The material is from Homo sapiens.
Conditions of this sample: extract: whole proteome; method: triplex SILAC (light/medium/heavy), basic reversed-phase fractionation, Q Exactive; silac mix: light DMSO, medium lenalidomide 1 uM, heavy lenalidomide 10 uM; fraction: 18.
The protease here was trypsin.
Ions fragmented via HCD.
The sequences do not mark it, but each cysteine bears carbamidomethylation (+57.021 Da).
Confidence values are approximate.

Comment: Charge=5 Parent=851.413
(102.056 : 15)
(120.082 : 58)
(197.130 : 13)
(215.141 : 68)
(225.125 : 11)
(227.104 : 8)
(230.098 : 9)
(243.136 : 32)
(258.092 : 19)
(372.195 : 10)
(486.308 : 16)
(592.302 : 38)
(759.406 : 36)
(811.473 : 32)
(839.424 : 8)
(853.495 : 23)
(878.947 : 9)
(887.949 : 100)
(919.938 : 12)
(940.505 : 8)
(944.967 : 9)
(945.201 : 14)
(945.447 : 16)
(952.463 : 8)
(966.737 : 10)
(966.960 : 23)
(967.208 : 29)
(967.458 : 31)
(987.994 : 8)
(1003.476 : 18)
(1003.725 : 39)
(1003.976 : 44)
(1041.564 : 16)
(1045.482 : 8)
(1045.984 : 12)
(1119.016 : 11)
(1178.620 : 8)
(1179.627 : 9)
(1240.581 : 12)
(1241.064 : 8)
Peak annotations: 102.056: a1, 120.082: immonium F, 197.130: internal PV, 215.141: a2, 225.125: b2-H2O, 227.104: internal PE, 230.098: internal PC-CO, 243.136: b2, 258.092: internal PC, 372.195: b3-H2O, 486.308: y4, 592.302: y15^3+, 759.406: y13^2+, 811.473: y7, 839.424: y14^2+, 878.947: y15-H2O^2+, 887.949: y15^2+, 952.463: y16^2+, 987.994: y17^2+, 1041.564: y9, 1178.620: y10, 1179.627: y10 13C
Hits:
  ELFSTTTSQCAEKKPEASGPEAEPCPELHTEPVEPLTR [very likely]
Chemical formula: C181H286N48O66S2; Monoisotopic mass: 4251.9940 Da; Matched intensity: 62%; Bonds covered: 10 of 37; Species: Homo sapiens; Measured neutral mass: 4252.029 Da; Stretches of unproven order: E1-L2, F3-E21, P26-L28, T30-E31, P32-E34, P35-R38